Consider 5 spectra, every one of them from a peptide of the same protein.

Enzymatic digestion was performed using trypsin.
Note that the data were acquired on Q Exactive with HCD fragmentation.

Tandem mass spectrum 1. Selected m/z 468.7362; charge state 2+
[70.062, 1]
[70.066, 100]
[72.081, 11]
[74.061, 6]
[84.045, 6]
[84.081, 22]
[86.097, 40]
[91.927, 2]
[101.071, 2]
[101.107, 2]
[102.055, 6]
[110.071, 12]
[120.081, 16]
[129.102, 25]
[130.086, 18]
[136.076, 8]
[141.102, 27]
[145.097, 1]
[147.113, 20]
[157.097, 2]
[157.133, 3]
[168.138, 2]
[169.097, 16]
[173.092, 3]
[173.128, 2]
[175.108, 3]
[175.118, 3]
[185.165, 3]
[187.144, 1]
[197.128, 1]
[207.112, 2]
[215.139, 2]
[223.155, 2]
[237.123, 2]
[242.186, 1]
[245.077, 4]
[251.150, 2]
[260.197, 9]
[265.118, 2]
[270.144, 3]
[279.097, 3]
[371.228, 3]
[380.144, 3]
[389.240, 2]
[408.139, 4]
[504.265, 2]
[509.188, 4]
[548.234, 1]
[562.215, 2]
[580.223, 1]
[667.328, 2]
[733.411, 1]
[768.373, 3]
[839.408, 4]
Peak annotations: 147.113 is y1 +K, 260.197 is y2 +I, 389.240 is y3 +E, 504.265 is y4 +D, 667.328 is y5 +Y, 768.373 is y6 +T, 839.408 is y7 +A, 169.097 is b2 +PA, 270.144 is b3 +T, 548.234 is b5 +YD, 129.102 is y1-H2O, 130.086 is y1-NH3, 242.186 is y2-H2O, 371.228 is y3-H2O, 141.102 is a2, 145.097 is int AT-CO, 173.092 is int AT, 237.123 is int TY-CO, 245.077 is int DE, 265.118 is int TY, 279.097 is int YD, 380.144 is int TYD, 408.139 is int YDE, 509.188 is int TYDE, 70.066 is immonium P, 74.061 is immonium T, 84.045 is immonium E-H2O, 84.081 is immonium K-NH3, 86.097 is immonium L/I, 101.107 is immonium K, 102.055 is immonium E, 136.076 is immonium Y
Best hit: PATYDEIK (prob. 0.99)

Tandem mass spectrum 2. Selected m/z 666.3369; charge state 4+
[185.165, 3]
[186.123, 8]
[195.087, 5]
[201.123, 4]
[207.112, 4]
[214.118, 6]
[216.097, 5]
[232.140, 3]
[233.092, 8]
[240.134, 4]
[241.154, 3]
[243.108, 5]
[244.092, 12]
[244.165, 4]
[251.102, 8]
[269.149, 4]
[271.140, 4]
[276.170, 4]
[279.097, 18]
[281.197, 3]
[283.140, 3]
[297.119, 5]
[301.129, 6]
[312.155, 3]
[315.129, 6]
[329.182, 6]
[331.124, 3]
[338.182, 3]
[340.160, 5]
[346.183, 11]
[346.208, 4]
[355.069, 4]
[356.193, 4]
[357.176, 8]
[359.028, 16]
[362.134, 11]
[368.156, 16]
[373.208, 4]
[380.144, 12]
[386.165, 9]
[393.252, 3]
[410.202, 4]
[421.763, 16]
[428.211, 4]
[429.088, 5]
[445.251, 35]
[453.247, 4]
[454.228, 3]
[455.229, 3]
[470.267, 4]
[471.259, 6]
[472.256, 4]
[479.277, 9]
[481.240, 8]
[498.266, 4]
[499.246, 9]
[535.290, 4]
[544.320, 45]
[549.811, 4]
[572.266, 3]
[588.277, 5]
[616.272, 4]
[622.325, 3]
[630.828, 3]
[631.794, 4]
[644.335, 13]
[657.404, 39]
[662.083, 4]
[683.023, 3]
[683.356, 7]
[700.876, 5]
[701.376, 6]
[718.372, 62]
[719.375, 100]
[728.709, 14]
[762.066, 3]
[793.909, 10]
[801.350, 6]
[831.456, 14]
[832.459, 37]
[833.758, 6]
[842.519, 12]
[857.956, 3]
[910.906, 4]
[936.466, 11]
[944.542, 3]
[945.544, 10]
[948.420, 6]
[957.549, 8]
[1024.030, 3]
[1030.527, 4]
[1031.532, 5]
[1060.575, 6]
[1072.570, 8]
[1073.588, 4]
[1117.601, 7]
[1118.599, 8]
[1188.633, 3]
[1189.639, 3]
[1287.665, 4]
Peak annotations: 232.140 is y2 +GR, 346.183 is y3 +N, 445.251 is y4 +V, 544.320 is y5 +V, 657.404 is y6 +L, 393.252 is y7++ +K, 842.519 is y8 +G, 421.763 is y8++, 957.549 is y9 +N[Deamidated], 479.277 is y9++, 1072.570 is y10 +D, 1287.665 is y12 +SQ, 644.335 is y12++, 700.876 is y13++ +I, 793.909 is y15++ +GE, 857.956 is y16++ +K, 1024.030 is y19++ +GQF, 683.023 is y19+++, 728.709 is y20+++ +H, 833.758 is y23+++ +DTV, 279.097 is b2 +YD, 380.144 is b3 +T, 616.272 is b5 +VH, 801.350 is b7 +GQ, 948.420 is b8 +F, 631.794 is b11++ +KGE, 910.906 is b16++, 362.134 is b3-H2O, 251.102 is a2, 588.277 is a5, 662.083 is p-NH3++++, 271.140 is int VNG, 329.182 is int ISQ, 331.124 is int SQD, 338.182 is int TVH, 683.356 is y19+++ M+1, 701.376 is y13++ M+1
Best hit: YDTVHGQFKGEISQDN[Deamidated]GKLVVNGR (prob. 0.99)

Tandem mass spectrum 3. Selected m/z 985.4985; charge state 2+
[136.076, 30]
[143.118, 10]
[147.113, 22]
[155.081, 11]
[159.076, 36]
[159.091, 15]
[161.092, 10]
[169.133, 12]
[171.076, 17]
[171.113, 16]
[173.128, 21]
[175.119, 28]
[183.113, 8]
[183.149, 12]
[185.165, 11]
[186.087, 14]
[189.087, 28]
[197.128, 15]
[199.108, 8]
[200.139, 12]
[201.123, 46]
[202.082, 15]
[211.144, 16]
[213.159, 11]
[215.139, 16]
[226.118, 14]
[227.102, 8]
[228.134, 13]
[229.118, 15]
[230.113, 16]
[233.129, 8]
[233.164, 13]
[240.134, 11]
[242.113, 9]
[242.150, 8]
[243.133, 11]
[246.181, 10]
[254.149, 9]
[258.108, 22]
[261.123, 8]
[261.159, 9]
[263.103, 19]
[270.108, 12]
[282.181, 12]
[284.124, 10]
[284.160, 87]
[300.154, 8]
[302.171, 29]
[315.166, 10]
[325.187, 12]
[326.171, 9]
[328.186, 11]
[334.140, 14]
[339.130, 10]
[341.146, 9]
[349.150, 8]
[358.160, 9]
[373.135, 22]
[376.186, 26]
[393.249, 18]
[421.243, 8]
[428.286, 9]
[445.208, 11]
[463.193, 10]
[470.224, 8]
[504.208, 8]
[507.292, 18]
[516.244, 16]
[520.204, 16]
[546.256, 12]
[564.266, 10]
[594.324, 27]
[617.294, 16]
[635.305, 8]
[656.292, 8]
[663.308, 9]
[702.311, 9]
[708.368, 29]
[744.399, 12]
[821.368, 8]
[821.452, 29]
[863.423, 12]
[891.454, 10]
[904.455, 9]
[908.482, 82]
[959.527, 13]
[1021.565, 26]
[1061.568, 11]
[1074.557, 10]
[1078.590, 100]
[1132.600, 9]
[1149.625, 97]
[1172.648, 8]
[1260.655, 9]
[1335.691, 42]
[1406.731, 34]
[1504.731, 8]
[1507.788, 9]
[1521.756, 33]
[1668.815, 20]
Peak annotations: 147.113 is y1 +K, 246.181 is y2 +V, 393.249 is y3 +F, 507.292 is y4 +N, 594.324 is y5 +S, 708.368 is y6 +N, 821.452 is y7 +L, 908.482 is y8 +S, 1021.565 is y9 +I, 1078.590 is y10 +G, 1149.625 is y11 +A, 1335.691 is y12 +E[Carbamidomethyl], 1406.731 is y13 +A, 1521.756 is y14 +D, 1668.815 is y15 +F, 891.454 is y16++ +I, 189.087 is b2 +TS, 302.171 is b3 +I, 564.266 is b5 +FD, 635.305 is b6 +A, 821.368 is b7 +E[Carbamidomethyl], 1061.568 is y10-NH3, 1132.600 is y11-NH3, 1504.731 is y14-NH3, 171.076 is b2-H2O, 284.160 is b3-H2O, 546.256 is b5-H2O, 617.294 is b6-H2O, 161.092 is a2, 143.118 is int GI-CO, 171.113 is int GI, 173.128 is int SI-CO, 183.113 is int SI-H2O, 200.139 is int LN-CO, 201.123 is int SI, 202.082 is int NS, 228.134 is int LN, 230.113 is int AE[Carbamidomethyl]-CO, 233.164 is int IF-CO, 242.150 is int AGI, 258.108 is int AE[Carbamidomethyl], 261.159 is int IF, 263.103 is int FD, 315.166 is int SLN, 334.140 is int FDA, 349.150 is int SNF, 373.135 is int DAE[Carbamidomethyl], 376.186 is int IFD, 463.193 is int NSNF, 520.204 is int FDAE[Carbamidomethyl]
Best hit: TSIFDAE[Carbamidomethyl]AGISLNSNFVK (prob. 0.90)

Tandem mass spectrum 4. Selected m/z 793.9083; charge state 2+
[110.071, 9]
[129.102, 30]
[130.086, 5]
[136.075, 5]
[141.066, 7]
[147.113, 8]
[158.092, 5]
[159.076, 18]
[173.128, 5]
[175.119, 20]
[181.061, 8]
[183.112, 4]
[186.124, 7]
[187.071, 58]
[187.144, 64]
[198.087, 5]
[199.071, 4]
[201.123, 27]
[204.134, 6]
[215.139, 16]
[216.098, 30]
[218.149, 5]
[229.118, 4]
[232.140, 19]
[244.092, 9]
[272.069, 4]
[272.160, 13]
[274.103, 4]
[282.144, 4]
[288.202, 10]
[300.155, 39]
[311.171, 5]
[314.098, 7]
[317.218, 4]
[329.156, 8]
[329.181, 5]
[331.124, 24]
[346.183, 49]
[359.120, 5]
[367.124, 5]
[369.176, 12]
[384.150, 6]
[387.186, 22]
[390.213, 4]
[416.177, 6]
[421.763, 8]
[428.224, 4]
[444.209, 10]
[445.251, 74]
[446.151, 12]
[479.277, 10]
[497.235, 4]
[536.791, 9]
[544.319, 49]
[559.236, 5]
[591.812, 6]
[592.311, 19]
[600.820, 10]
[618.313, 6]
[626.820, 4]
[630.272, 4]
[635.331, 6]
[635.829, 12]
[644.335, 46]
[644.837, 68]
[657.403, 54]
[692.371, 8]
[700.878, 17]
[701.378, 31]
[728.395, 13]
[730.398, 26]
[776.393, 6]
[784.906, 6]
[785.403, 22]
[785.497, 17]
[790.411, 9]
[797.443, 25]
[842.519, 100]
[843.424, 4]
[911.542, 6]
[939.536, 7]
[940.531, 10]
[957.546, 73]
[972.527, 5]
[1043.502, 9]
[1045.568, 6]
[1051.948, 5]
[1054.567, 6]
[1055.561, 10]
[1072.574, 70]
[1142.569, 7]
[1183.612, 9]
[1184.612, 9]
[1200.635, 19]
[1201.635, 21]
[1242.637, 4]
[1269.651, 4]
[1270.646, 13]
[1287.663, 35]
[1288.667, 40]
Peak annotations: 175.119 is y1 +R, 232.140 is y2 +G, 346.183 is y3 +N, 445.251 is y4 +V, 544.319 is y5 +V, 657.403 is y6 +L, 785.497 is y7 +K, 842.519 is y8 +G, 421.763 is y8++, 957.546 is y9 +N[Deamidated], 479.277 is y9++, 1072.574 is y10 +D, 536.791 is y10++, 1200.635 is y11 +Q, 600.820 is y11++, 1287.663 is y12 +S, 644.335 is y12++, 700.878 is y13++ +I, 187.071 is b2 +GE, 300.155 is b3 +I, 387.186 is b4 +S, 630.272 is b6 +QD, 1043.502 is b10, 1142.569 is b11 +V, 158.092 is y1-NH3, 329.156 is y3-NH3, 428.224 is y4-NH3, 1054.567 is y10-H2O, 1183.612 is y11-NH3, 591.812 is y11-H2O++, 592.311 is y11-NH3++, 1269.651 is y12-H2O, 1270.646 is y12-NH3, 635.331 is y12-H2O++, 692.371 is y13-NH3++, 282.144 is b3-H2O, 369.176 is b4-H2O, 497.235 is b5-H2O, 159.076 is a2, 272.160 is a3, 784.906 is p-H2O++, 785.403 is p-NH3++, 173.128 is int IS-CO, 183.112 is int IS-H2O, 186.124 is int GK, 198.087 is int SQ-H2O, 201.123 is int IS, 216.098 is int SQ, 244.092 is int QD, 311.171 is int ISQ-H2O, 329.181 is int ISQ, 331.124 is int SQD, 359.120 is int QDN[Deamidated], 416.177 is int DN[Deamidated]GK, 444.209 is int ISQD, 446.151 is int SQDN[Deamidated], 644.837 is y12++ M+1, 1184.612 is y11-NH3 M+1, 1201.635 is y11 M+1, 1288.667 is y12 M+1
Best hit: GEISQDN[Deamidated]GKLVVNGR (prob. 0.99)

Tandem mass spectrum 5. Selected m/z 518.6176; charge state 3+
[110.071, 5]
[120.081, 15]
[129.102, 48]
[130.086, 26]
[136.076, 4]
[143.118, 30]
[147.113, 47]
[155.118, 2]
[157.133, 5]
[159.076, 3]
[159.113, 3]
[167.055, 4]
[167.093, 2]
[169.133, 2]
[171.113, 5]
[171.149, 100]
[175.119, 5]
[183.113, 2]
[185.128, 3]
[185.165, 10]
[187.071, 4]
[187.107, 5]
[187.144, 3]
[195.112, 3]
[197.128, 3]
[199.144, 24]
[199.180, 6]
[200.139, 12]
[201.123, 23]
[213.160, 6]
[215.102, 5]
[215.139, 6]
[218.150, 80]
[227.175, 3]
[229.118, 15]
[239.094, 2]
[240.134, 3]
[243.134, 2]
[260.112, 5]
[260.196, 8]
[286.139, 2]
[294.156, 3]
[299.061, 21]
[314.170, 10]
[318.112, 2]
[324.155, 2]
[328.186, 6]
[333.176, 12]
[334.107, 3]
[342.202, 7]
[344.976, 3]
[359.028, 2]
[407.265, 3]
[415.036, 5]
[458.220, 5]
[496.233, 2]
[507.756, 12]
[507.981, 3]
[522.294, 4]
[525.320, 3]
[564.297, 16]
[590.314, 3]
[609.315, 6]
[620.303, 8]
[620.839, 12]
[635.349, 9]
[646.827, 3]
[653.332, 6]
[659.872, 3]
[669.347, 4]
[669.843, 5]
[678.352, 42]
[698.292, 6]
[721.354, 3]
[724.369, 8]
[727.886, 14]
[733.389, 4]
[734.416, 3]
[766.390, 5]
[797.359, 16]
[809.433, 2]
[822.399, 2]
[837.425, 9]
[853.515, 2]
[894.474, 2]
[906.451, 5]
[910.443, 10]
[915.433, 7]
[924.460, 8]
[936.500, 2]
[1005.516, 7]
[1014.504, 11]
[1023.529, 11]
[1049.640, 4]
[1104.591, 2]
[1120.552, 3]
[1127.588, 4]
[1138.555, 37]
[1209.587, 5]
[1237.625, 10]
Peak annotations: 147.113 is y1 +K, 218.150 is y2 +A, 333.176 is y3 +D, 167.093 is y3++, 590.314 is y6 +ASV, 721.354 is y7 +M, 915.433 is y8 +H[Carbamidomethyl], 458.220 is y8++, 1014.504 is y9 +V, 507.756 is y9++, 1127.588 is y10 +I, 564.297 is y10++, 620.839 is y11++ +L, 678.352 is y12++ +D, 727.886 is y13++ +V, 199.144 is b2 +VV, 314.170 is b3 +D, 129.102 is y1-H2O, 130.086 is y1-NH3, 200.139 is y2-H2O, 201.123 is y2-NH3, 669.347 is y12-H2O++, 669.843 is y12-NH3++, 1104.591 is b10-H2O, 171.149 is a2, 159.076 is int AS, 159.113 is int SV-CO, 185.165 is int IV-CO, 187.071 is int DA, 187.107 is int SV, 199.180 is int LI-CO, 213.160 is int IV, 215.102 is int VD, 227.175 is int LI, 229.118 is int DL, 286.139 is int VDA, 294.156 is int VH[Carbamidomethyl], 328.186 is int VDL, 342.202 is int DLI, 496.233 is int VH[Carbamidomethyl]MA, 110.071 is immonium H
Best hit: VVDLIVH[Carbamidomethyl]MASVDAK (prob. 0.90)

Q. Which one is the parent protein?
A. Glyceraldehyde-3-phosphate dehydrogenase (Cthe_0137, A3DBP9, Acetivibrio thermocellus).

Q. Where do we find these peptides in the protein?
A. YDTVHGQFKGEISQDNGKLVVNGR (48-71), GEISQDNGKLVVNGR (57-71), PATYDEIK (251-258), TSIFDAEAGISLNSNFVK (291-308), VVDLIVHMASVDAK (323-336).

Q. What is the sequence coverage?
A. 64 of 336 residues covered (19%).